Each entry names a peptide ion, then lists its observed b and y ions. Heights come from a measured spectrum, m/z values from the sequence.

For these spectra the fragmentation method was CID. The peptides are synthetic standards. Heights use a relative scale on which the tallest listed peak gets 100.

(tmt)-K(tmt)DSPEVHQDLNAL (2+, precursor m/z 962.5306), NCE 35
557.829 3 b(6)^2+
587.428 6 b(1)
626.359 17 b(7)^2+
673.352 2 y(6)
690.388 26 b(8)^2+
702.455 58 b(2)
747.901 100 b(9)^2+
789.487 8 b(3)
804.443 36 b(10)^2+
810.410 15 y(7)
861.465 80 b(11)^2+
886.540 1 b(4)
896.983 58 b(12)^2+
909.479 7 y(8)
1015.582 24 b(5)
1114.651 28 b(6)
1135.574 4 y(10)
1222.606 22 y(11)
1251.710 16 b(7)
1337.633 3 y(12)
1379.768 1 b(8)

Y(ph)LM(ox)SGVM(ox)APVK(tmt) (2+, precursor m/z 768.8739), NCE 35
357.121 4 b(2)
376.276 35 y(1)
475.344 3 y(2)
504.156 19 b(3)
517.299 3 y(8)^2+
572.397 100 y(3)
591.188 26 b(4)
643.434 38 y(4)
647.359 3 y(10)^2+
648.210 7 b(5)
747.278 56 b(6)
790.469 64 y(5)
889.538 13 y(6)
894.314 26 b(7)
946.559 16 y(7)
965.351 55 b(8)
1033.591 29 y(8)
1062.404 5 b(9)
1161.472 22 b(10)

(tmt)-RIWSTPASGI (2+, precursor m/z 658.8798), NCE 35
276.155 14 y(3)
386.271 19 b(1)
437.261 14 b(5)^2+
444.245 51 y(5)
485.787 24 b(6)^2+
499.355 30 b(2)
521.306 57 b(7)^2+
545.293 51 y(6)
564.822 100 b(8)^2+
593.333 76 b(9)^2+
632.325 19 y(7)
685.435 16 b(3)
772.467 14 b(4)
818.404 5 y(8)
873.514 57 b(5)
931.488 3 y(9)
1041.604 27 b(7)
1128.636 8 b(8)
1185.658 8 b(9)

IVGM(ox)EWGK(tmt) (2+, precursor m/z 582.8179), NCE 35
213.160 5 b(2)
270.181 7 b(3)
374.713 4 y(4)^2+
376.276 37 y(1)
417.217 15 b(4)
433.297 100 y(2)
448.231 10 y(5)^2+
476.742 38 y(6)^2+
526.276 24 y(7)^2+
546.259 29 b(5)
619.377 73 y(3)
732.339 28 b(6)
748.419 43 y(4)
789.360 10 b(7)
895.455 2 y(5)
952.476 28 y(6)

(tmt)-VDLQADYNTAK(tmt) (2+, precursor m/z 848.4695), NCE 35
329.239 16 b(1)
376.276 25 y(1)
444.266 84 b(2)
447.313 15 y(2)
548.361 15 y(3)
557.350 22 b(3)
662.403 16 y(4)
685.408 39 b(4)
756.445 23 b(5)
825.467 100 y(5)
871.472 90 b(6)
940.494 21 y(6)
1011.531 32 y(7)
1034.536 7 b(7)
1139.589 20 y(8)
1148.578 11 b(8)
1249.626 6 b(9)
1252.673 42 y(9)
1320.663 6 b(10)
1367.700 15 y(10)

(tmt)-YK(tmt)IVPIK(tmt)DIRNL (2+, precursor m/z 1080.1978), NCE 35
393.234 1 b(1)
402.246 12 y(3)
515.330 86 y(4)
599.379 1 y(8)^2+
630.357 6 y(5)
648.914 2 y(9)^2+
705.456 5 y(10)^2+
750.491 25 b(2)
765.523 8 b(7)^2+
823.036 21 b(8)^2+
863.576 29 b(3)
879.578 6 b(9)^2+
884.085 16 y(11)^2+
957.629 31 b(10)^2+
962.644 54 b(4)
987.615 4 y(6)
1014.650 70 b(11)^2+
1059.697 8 b(5)
1100.699 1 y(7)
1172.781 5 b(6)
1197.752 54 y(8)
1296.820 19 y(9)
1409.904 13 y(10)
1530.039 7 b(7)
1645.066 100 b(8)
1758.150 2 b(9)
1767.162 3 y(11)

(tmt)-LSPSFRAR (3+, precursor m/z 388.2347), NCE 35
175.119 25 y(1)
201.632 3 y(3)^2+
246.156 23 y(2)
275.166 18 y(4)^2+
318.682 2 y(5)^2+
343.254 23 b(1)
367.209 31 y(6)^2+
402.257 12 y(3)
410.725 35 y(7)^2+
430.286 100 b(2)
459.274 66 b(6)^2+
494.793 34 b(7)^2+
527.339 1 b(3)
549.326 3 y(4)
614.371 26 b(4)
636.358 2 y(5)
733.410 5 y(6)
761.440 5 b(5)
820.442 2 y(7)

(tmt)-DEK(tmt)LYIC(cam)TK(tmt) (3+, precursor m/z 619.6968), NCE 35
319.181 2 y(3)^2+
345.197 19 b(1)
375.723 1 y(4)^2+
376.276 16 y(1)
416.252 20 b(3)^2+
472.794 51 b(4)^2+
474.240 14 b(2)
477.323 24 y(2)
554.326 100 b(5)^2+
610.868 43 b(6)^2+
637.354 62 y(3)
690.883 15 b(7)^2+
692.425 31 y(7)^2+
741.407 9 b(8)^2+
750.438 54 y(4)
756.947 28 y(8)^2+
831.498 2 b(3)
913.501 20 y(5)
944.582 3 b(4)
1026.586 7 y(6)
1107.645 6 b(5)
1220.729 4 b(6)